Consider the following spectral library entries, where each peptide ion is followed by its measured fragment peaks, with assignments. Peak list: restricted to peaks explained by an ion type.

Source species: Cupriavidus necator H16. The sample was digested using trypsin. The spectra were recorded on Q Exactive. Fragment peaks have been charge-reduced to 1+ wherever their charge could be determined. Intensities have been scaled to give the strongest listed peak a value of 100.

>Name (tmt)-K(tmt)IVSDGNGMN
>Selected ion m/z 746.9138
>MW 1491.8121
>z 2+
m/z	rel. int.	annotation
104.054	10.0	immonium M
133.062	23.4	y1
161.075	3.4	int. GM-CO
172.072	2.6	int. GN
189.070	2.8	int. GM
229.094	1.6	int. GNG
230.171	18.9	tag ion
247.076	1.8	y2-NH3
264.102	4.3	y2
303.113	1.8	y3-H2O
559.436	6.9	a1
587.431	23.6	b1
672.520	14.7	a2
700.515	25.7	b2
737.909	4.0	p-H2O++
771.588	12.1	a3
799.582	8.1	b3
886.616	9.5	b4
983.633	2.4	b5-H2O
1001.643	90.9	b5
1058.665	19.1	b6
1144.713	18.9	a7
1154.689	4.0	b7-H2O
1172.707	65.2	b7
1201.734	13.7	a8
1211.713	9.4	b8-H2O
1229.729	100.0	b8
1332.773	12.9	a9
1343.742	2.4	b9-NH3
1360.769	11.8	b9
1492.824	22.2	p
//
How sure: secure

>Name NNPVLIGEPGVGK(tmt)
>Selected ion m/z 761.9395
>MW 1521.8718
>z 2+
m/z	rel. int.	annotation
155.082	2.7	int. PG
169.134	27.5	int. PV-CO
197.129	25.9	int. PV
201.099	2.6	a2
212.068	7.3	b2-NH3
229.094	28.7	b2
230.171	31.2	tag ion
309.121	9.9	b3-NH3
310.214	23.7	int. PVL
311.173	4.2	int. NPV
326.147	21.1	b3
376.277	11.3	y1
397.221	11.5	a4
408.189	16.7	b4-NH3
423.298	2.6	int. PVLI
425.216	16.3	b4
433.299	26.8	y2
521.273	11.0	b5-NH3
532.368	6.1	y3
538.300	6.4	b5
589.389	6.7	y4
686.441	100.0	y5
797.473	4.1	y6-H2O
815.484	6.2	y6
854.495	2.8	y7-H2O
872.505	38.8	y7
985.589	18.8	y8
1098.674	9.1	y9
//
How sure: secure

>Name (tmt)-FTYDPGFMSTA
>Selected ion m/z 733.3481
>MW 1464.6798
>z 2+
m/z	rel. int.	annotation
104.054	21.2	immonium M
120.082	100.0	immonium F
136.077	6.4	immonium Y
155.083	11.0	int. PG
161.093	7.9	int. ST-CO
171.078	5.5	int. ST-H2O
173.093	9.6	y2-H2O
189.088	13.8	int. ST
191.086	1.7	int. MS-CO
191.104	17.2	y2
201.071	3.4	int. MS-H2O
213.088	2.4	int. DP
219.081	2.5	int. MS
230.172	24.4	tag ion
260.126	5.5	y3-H2O
270.110	1.9	int. DPG
278.136	2.0	y3
302.152	6.5	int. PGF
349.246	5.1	a1
377.241	10.9	b1
450.294	1.8	a2
478.289	14.1	b2
613.358	3.9	a3
641.352	11.0	b3
738.371	1.9	b4-H2O
756.379	95.2	b4
853.434	3.5	b5
882.460	4.3	a6
892.444	4.3	b6-H2O
910.454	64.2	b6
1029.527	18.7	a7
1057.522	18.9	b7
//
How sure: secure

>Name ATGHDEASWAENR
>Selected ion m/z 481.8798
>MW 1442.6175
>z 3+
m/z	rel. int.	annotation
102.056	11.2	immonium E
110.072	36.3	immonium H
112.088	14.4	immonium R-NH3
145.098	5.4	a2
158.093	14.8	y1-NH3
159.093	100.0	immonium W
167.094	9.4	int. GH-CO
173.093	9.4	b2
175.120	40.0	y1
195.089	10.9	int. GH
201.088	5.9	int. EA
253.095	8.8	int. HD
272.137	15.6	y2-NH3
289.164	36.2	y2
310.117	8.9	int. GHD
339.180	5.7	a4
367.174	4.9	b4
400.196	5.1	y3-H2O
411.166	8.0	int. TGHD
418.207	25.1	y3
489.244	61.3	y4
593.233	4.8	b6-H2O
611.245	12.3	b6
654.288	5.8	a7
658.297	7.7	y5-NH3
675.323	15.3	y5
682.281	7.4	b7
751.303	8.1	b8-H2O
762.355	4.4	y6
769.312	5.2	b8
//
How sure: secure

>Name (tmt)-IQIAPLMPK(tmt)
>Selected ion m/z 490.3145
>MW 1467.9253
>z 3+
m/z	rel. int.	annotation
101.072	3.3	immonium Q
104.054	20.5	immonium M
183.150	30.6	int. PL-CO
211.145	20.5	int. PL
230.171	82.0	tag ion
237.169	23.5	y2++
315.261	16.7	a1
343.256	39.5	b1
376.277	68.3	y1
471.315	60.4	b2
473.330	100.0	y2
556.404	9.2	a3
584.399	49.5	b3
604.371	11.1	y3
627.439	4.2	a4
655.436	73.8	b4
717.454	5.0	y4
752.489	7.0	b5
814.504	4.4	y5
837.575	4.8	a6
865.573	13.5	b6
//
How sure: secure